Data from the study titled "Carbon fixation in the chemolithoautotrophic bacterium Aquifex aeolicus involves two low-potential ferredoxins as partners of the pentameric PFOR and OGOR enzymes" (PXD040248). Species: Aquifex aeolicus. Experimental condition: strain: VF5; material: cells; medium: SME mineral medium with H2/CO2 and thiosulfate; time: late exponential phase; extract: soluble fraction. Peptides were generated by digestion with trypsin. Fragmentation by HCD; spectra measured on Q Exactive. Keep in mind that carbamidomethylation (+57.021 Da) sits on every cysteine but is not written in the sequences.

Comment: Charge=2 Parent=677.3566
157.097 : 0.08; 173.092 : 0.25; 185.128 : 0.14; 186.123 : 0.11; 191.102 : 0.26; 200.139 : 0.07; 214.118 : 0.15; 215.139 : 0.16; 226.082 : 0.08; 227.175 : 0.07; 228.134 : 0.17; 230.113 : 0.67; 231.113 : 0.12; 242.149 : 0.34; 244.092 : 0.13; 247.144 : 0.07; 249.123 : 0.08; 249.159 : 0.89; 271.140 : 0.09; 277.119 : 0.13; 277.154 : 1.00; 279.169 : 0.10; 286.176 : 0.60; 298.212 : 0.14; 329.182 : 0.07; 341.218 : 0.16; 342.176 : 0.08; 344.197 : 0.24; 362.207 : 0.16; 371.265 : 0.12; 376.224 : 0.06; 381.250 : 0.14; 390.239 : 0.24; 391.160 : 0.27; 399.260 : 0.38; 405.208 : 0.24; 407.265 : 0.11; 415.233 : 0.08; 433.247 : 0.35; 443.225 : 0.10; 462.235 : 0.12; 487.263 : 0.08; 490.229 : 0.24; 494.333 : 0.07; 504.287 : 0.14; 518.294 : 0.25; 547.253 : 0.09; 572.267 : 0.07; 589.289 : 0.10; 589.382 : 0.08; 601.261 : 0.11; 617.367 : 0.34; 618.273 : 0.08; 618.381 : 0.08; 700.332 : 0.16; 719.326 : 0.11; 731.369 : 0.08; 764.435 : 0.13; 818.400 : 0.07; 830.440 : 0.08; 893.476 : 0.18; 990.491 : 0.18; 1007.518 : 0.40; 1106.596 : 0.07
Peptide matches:
1. LYLQVFENVGAT [99%]
Formula: C63H96N14O19; Calculated monoisotopic mass: 1352.6976 Da; Mass error: +0.8 ppm; Backbone bonds with an ion: 9 of 11; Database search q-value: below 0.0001; Taxon: Aquifex aeolicus; Neutral mass: 1352.699 Da; Stretches of unproven order: L1-Y2, A11-T12
Marked peaks:
ion	m/z
y(2)	191.102
b(2)	277.154
b(3)	390.239
b(4)	518.294
b(5)	617.367
b(6)	764.435
b(7)	893.476
b(8)	1007.518
b(9)	1106.596
y(2)-H2O	173.092
y(3)-H2O	230.113
y(4)-H2O	329.182
y(5)-H2O	443.225
y(6)-H2O	572.267
y(8)-H2O	818.400
b(8)-NH3	990.491
a(2)	249.159
internal VG	157.097
internal NV-CO	186.123
internal QV-CO	200.139
internal NV	214.118
internal EN-H2O	226.082
internal QV	228.134
internal LQ	242.149
internal EN	244.092
internal VF	247.144
internal FE-CO	249.123
internal NVG	271.140
internal FE	277.119
internal LQV	341.218
internal NVGA	342.176
internal FEN	391.160
internal VFEN	490.229